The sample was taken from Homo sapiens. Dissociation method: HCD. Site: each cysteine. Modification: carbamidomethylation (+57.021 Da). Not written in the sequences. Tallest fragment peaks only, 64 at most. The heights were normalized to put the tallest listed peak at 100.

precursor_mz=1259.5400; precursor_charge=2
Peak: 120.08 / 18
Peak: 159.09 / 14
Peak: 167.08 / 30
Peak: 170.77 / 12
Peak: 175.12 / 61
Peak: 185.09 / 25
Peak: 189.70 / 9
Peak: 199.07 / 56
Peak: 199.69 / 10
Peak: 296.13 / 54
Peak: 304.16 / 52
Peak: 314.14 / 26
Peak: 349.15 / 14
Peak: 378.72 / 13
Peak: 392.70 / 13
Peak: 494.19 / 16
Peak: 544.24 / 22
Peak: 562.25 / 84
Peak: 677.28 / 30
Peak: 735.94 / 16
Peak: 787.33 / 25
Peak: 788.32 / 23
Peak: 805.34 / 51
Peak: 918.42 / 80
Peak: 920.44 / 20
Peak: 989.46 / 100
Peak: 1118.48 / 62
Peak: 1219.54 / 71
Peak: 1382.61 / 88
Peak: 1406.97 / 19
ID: DTAPSEFSN[Deamidated]WYTEALQDEEER - 0.55 / DTAPSEFSNWYTEALQDEEER with an M+1 precursor - 0.45
Protein's organism: Homo sapiens | Measured neutral mass: 2517.065 Da
Matched peaks under the best match: y8 (989.46), y11 (1382.61), y4 (562.25), y7 (918.42), y10 (1219.54), y1 (175.12), b2-H2O (199.07), internal PSE-H2O (296.13), y2 (304.16), y6 (805.34), y5 (677.28), internal PS-H2O (167.08), internal PSE (314.14), internal PS (185.09), y6-H2O (787.33), y6-NH3 (788.32), y4-H2O (544.24), immonium F (120.08), immonium W (159.09)